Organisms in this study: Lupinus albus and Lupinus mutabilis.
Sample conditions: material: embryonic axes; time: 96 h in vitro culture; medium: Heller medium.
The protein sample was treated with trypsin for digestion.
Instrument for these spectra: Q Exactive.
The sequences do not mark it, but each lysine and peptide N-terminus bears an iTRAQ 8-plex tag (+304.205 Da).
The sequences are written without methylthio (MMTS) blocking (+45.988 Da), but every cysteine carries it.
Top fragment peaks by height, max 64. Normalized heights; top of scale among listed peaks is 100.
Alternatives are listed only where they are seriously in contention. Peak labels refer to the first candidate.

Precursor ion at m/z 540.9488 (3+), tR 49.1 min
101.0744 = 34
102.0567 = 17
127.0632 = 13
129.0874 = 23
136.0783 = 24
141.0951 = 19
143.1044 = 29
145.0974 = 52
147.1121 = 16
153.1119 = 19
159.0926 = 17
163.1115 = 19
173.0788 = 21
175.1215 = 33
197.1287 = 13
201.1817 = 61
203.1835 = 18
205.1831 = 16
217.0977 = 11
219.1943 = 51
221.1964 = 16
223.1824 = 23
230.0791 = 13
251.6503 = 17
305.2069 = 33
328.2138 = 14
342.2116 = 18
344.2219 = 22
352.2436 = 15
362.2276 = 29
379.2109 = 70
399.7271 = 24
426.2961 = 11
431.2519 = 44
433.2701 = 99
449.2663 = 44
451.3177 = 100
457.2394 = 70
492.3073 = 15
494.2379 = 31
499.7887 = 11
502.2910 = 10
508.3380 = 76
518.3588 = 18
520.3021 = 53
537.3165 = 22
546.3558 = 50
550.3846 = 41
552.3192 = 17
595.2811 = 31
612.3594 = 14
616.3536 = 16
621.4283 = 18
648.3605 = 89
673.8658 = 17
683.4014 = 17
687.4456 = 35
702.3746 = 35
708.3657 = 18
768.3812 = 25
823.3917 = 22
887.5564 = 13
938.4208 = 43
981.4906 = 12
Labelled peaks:
* 175.1215 = y_1
* 342.2116 = b_3++
* 379.2109 = y_3
* 399.7271 = b_4++
* 433.2701 = b_1
* 457.2394 = b_5++
* 494.2379 = y_4
* 518.3588 = a_2
* 546.3558 = b_2
* 595.2811 = y_5
* 683.4014 = b_3
* 708.3657 = y_6
* 823.3917 = y_7
* 938.4208 = y_8
Possible peptides:
  QLHDDLTN(+0.98)GFR: very high
Calculated mass: 1619.8210 Da
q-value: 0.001
Protein: V-type proton ATPase catalytic subunit A (LLUT_LOCUS9652, A0AAV1WI62)
Position in protein: 606-616
Observed mass: 1619.825 Da